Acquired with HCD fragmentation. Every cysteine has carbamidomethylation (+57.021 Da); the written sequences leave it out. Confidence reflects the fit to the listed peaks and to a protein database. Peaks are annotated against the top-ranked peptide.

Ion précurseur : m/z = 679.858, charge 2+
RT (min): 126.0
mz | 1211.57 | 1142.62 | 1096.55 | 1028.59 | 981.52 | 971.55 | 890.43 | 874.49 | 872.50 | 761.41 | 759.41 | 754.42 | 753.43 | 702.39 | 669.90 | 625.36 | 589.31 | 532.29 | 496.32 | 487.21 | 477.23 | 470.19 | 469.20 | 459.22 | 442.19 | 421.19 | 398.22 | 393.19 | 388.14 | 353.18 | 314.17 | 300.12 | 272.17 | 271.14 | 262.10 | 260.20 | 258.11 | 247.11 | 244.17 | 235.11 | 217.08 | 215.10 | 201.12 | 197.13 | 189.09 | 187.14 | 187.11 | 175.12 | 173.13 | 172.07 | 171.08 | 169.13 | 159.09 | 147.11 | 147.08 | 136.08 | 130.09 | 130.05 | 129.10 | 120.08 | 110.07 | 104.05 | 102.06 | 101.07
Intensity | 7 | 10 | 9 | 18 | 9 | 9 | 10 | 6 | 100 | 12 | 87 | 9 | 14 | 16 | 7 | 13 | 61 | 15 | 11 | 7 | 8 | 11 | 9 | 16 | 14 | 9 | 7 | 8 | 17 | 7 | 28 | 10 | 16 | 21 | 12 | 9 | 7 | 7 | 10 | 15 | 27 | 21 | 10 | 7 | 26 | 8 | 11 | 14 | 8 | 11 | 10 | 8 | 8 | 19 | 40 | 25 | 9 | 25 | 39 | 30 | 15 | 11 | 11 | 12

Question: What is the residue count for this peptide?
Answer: It contains 13 residues.

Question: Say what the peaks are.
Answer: 175.12: y_1 | 272.17: y_2 | 532.29: y_4 | 589.31: y_5 | 702.39: y_6 | 759.41: y_7 | 872.50: y_8 | 971.55: y_9 | 1028.59: y_10 | 1142.62: y_11 | 217.08: b_2 | 388.14: b_4 | 487.21: b_5 | 469.20: b_5-H2O | 470.19: b_5-NH3 | 189.09: a_2 | 459.22: a_5 | 172.07: internal-NG | 271.14: internal-NGV | 102.06: E immonium | 136.08: Y immonium

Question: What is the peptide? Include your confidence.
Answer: SENGVLGLGPYPR - 0.99

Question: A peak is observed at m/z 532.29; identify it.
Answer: The peak at m/z 532.29 is y_4: the last 4 residues (PYPR), charge 1+.

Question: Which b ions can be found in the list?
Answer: b2, b4 and b5.